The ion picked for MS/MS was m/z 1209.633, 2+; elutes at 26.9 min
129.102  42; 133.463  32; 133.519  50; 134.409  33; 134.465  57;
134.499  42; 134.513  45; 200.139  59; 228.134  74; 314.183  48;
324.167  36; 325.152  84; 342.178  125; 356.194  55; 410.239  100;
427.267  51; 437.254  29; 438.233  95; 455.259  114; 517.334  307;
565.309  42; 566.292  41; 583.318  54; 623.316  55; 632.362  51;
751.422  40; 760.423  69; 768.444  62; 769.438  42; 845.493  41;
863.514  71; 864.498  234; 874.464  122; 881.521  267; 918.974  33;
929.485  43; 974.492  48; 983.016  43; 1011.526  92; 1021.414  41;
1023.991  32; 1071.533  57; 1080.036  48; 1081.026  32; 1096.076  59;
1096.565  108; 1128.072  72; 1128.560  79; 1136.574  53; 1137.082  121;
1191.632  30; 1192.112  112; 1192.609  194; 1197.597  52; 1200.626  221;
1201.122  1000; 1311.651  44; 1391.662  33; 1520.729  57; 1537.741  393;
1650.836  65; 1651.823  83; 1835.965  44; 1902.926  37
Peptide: QVNIQGKLPENWHNGADGSLLK (very strong, 99%)
Chemical formula: C106H168N32O33
Calculated monoisotopic mass: 2417.2452 Da
Share of listed intensity explained: 77%
Bond coverage: 15 of 21
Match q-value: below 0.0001
Source protein: Zinc metalloprotease (Amuc_1558, B2ULJ2)
Species: Akkermansia muciniphila
Residues whose order the peaks leave open: Q1-V2, G6-K7, P9-E10, G15-A16, G18-L20
Peak annotations:
1201.12 prec-NH3 2+
1537.74 y14
517.33 y5
881.52 b8
864.50 b8-NH3
1200.63 prec-H2O 2+
342.18 b3
874.46 y9
1137.08 y21-NH3 2+
455.26 b4
438.23 b4-NH3
1011.53 y10
325.15 b3-NH3
228.13 b2
1128.07 b21-NH3 2+
863.51 b8-H2O
760.42 y8
1650.84 y15
768.44 b7
1096.08 y20 2+
200.14 a2
1071.53 b20-NH3 2+
1520.73 y14-NH3
356.19 internal-NIQ
623.32 b6-NH3
583.32 b5
1136.57 b21 2+
1197.60 y11
427.27 a4
632.36 y6
1080.04 b20 2+
314.18 a3
1835.97 y17
1311.65 y12
129.10 y1-H2O
565.31 b5-H2O
566.29 b5-NH3
751.42 b7-NH3
324.17 b3-H2O
437.25 b4-H2O

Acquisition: Sampled organism(s): Akkermansia muciniphila ATCC BAA-835. Experimental condition: strain: MucT (ATCC BAA-835); material: cells; medium: basal medium; treatment: vehicle control; time: 12 h. Digestion protease: trypsin. Instrument: Orbitrap Exploris 480; fragmentation: HCD.